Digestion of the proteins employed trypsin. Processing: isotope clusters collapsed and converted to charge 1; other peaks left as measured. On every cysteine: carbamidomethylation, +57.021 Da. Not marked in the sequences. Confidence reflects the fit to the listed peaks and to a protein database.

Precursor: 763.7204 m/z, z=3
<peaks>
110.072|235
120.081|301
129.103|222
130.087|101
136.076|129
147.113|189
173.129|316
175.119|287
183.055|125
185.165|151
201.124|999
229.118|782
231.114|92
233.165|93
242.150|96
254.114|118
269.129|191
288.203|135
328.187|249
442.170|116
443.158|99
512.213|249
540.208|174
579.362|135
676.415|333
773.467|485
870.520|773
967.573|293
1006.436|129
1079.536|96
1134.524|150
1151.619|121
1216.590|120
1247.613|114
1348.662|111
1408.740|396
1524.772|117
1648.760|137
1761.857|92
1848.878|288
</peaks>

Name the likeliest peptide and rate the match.
* DLVISLNDATLKEENEQTEK	99%

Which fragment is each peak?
{"129.10": "y1-H2O", "130.09": "y1-NH3", "147.11": "y1", "201.12": "a2", "229.12": "b2", "328.19": "b3", "1006.44": "y8", "1134.52": "y9", "1247.61": "y10", "1348.66": "y11", "1524.77": "b14-NH3", "1648.76": "y14", "1761.86": "y15", "1848.88": "y16"}

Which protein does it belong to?
Phospholipase (LOC118263587, A0A9R0EA67, Spodoptera frugiperda), residues 665 to 684; it is shared, with other genes numbering 1.

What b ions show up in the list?
b2 and b3.